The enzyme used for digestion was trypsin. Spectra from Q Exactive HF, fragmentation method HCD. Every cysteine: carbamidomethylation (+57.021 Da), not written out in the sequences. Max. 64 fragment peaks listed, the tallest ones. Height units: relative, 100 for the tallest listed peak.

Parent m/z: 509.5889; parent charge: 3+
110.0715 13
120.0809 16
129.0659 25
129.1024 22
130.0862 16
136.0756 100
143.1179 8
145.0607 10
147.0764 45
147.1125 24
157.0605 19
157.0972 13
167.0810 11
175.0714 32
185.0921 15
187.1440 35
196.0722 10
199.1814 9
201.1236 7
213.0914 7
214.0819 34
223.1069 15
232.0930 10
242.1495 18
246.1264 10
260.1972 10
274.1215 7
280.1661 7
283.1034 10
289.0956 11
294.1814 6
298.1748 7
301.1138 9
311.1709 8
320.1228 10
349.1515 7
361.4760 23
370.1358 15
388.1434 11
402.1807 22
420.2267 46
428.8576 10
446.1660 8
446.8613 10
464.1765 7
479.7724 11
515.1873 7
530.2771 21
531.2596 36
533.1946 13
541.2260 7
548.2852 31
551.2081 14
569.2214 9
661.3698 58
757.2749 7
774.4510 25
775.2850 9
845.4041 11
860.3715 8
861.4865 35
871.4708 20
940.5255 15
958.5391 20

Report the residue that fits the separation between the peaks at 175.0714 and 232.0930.
With a residue mass of 57.0215, glycine (G) matches the gap of 57.0216.

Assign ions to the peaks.
136.0756 = Y immonium, 661.3698 = y5, 420.2267 = y3, 147.0764 = a2, 531.2596 = y4-17, 861.4865 = y7, 214.0819 = b3-18, 175.0714 = b2, 548.2852 = y4, 774.4510 = y6, 147.1125 = y1, 129.1024 = y1-18, 402.1807 = int LQC, 530.2771 = y4-18, 958.5391 = y8, 157.0605 = b2-18, 242.1495 = int LQ, 130.0862 = y1-17, 185.0921 = int PS, 940.5255 = y8-18, 551.2081 = b6-18, 157.0972 = int PS-28, 479.7724 = y8^2, 289.0956 = int QC, 388.1434 = b5-18, 167.0810 = int PS-18, 145.0607 = int SG, 246.1264 = int CL-28, 260.1972 = y2, 232.0930 = b3, 569.2214 = b6, 301.1138 = b4-18, 280.1661 = int PSL-18, 274.1215 = int CL, 541.2260 = a6, 298.1748 = int PSL, 201.1236 = int SL

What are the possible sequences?
SSGSSYPSLLQCLK - 99%